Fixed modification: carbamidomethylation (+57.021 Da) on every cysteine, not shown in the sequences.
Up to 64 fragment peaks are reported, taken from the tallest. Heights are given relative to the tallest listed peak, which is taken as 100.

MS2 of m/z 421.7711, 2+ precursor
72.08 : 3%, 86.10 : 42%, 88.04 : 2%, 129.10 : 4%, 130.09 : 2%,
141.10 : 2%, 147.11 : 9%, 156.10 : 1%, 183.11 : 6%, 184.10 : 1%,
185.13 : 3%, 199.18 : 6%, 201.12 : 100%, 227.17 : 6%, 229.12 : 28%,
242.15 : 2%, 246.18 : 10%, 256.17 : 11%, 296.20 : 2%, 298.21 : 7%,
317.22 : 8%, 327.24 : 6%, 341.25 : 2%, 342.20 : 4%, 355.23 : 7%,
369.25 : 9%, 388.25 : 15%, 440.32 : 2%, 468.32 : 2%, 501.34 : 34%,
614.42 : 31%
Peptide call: DLILAAVK (0.99)
Explained intensity: 93%
Bonds covered: 6 of 7
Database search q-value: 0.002
Order not shown by the fragments: D1-L2
Fragment annotation:
72.08	V immonium
86.10	L/I immonium
88.04	a1+
129.10	y1-H2O+
130.09	y1-NH3+
147.11	y1+
185.13	internal-LA
199.18	internal-LI-CO
201.12	a2+
227.17	internal-LI
229.12	b2+
242.15	internal-AAV
246.18	y2+
256.17	internal-LAA
298.21	internal-ILA
317.22	y3+
342.20	b3+
355.23	internal-LAAV
369.25	internal-ILAA
388.25	y4+
501.34	y5+
614.42	y6+

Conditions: Organism: Sordaria macrospora. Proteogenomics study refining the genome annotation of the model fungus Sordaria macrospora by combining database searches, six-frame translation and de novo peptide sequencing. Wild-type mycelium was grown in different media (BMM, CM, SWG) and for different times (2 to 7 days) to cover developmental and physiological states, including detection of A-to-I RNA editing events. Sample details: strain: R19027 (wild type); genotype: wild type; genome: PRJNA391581; material: mycelium; time: 7 days; medium: BMM liquid medium; method: trypsin digestion, pH 8. The peptides come from proteins digested with trypsin.